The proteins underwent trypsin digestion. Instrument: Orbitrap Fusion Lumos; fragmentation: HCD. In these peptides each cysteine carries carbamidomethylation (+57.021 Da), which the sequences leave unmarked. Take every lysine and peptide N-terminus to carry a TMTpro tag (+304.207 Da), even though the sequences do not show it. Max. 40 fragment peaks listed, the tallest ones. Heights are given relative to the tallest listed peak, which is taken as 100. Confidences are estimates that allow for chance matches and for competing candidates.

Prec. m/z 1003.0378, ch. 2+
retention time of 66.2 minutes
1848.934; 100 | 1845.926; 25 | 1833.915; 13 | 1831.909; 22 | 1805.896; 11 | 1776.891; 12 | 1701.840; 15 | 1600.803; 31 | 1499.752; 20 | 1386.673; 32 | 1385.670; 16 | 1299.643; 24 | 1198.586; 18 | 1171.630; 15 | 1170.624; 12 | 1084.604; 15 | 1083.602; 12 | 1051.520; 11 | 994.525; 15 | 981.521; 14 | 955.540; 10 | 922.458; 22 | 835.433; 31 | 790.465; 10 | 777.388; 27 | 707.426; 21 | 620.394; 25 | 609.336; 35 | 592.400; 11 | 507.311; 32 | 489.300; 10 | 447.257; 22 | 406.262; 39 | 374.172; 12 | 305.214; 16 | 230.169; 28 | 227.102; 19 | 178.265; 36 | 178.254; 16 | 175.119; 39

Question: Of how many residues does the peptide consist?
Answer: Length: 15 residues.

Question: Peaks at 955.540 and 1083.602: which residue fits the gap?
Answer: Difference 128.062, in line with glutamine (Q) (residue mass 128.059).

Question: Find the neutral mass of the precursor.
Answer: That works out to 2004.061 Da: (m/z − 1.00728) × 2.

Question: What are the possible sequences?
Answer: TTLSTFQSPEFSVTR - almost certain, 99%

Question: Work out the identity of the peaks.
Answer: {"y1": 175.12, "y5": 609.34, "y7": 835.43, "y8": 922.46, "y12": 1385.67, "b1": 406.26, "b2": 507.31, "b3": 620.39, "b4": 707.43, "b6": 955.54, "b7": 1083.60, "b8": 1170.62, "b2-H2O": 489.30, "b5-H2O": 790.47, "a3": 592.40, "precursor-NH3(2+)": 994.53, "int PEF": 374.17, "cleaved tag": 305.21, "b7 isotope": 1084.60, "b8 isotope": 1171.63}

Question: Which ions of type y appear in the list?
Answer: y1, y5, y7, y8 and y12.

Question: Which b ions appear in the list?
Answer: b1, b2, b3, b4, b6, b7 and b8.